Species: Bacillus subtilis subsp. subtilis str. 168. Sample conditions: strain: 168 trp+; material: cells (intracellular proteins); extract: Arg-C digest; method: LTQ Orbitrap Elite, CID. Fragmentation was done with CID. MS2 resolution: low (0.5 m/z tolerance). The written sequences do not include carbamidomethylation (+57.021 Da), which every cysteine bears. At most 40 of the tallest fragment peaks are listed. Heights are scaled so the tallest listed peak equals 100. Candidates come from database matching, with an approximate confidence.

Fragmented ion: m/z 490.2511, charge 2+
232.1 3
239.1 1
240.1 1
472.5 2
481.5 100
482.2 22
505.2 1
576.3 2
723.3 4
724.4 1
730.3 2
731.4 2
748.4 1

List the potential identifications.
QKFASADGR
Probability: 0.99
Lower-ranked matches: none

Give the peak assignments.
232.1 is y2, 723.3 is y7, 748.4 is b7, 239.1 is b2-H2O, 730.3 is b7-H2O, 731.4 is b7-NH3, 481.5 is p-H2O++, 482.2 is p-NH3++, 724.4 is y7 M+1

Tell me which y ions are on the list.
y2 and y7.

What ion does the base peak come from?
At m/z 481.5 the ion is p-H2O++, which denotes the whole peptide after loss of water.

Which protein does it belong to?
Large ribosomal subunit protein bL31 (rpmE, Q03223), residues 47 to 55.

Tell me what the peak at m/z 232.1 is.
The m/z 232.1 peak is y2, meaning the last 2 residues (GR), charge 1+.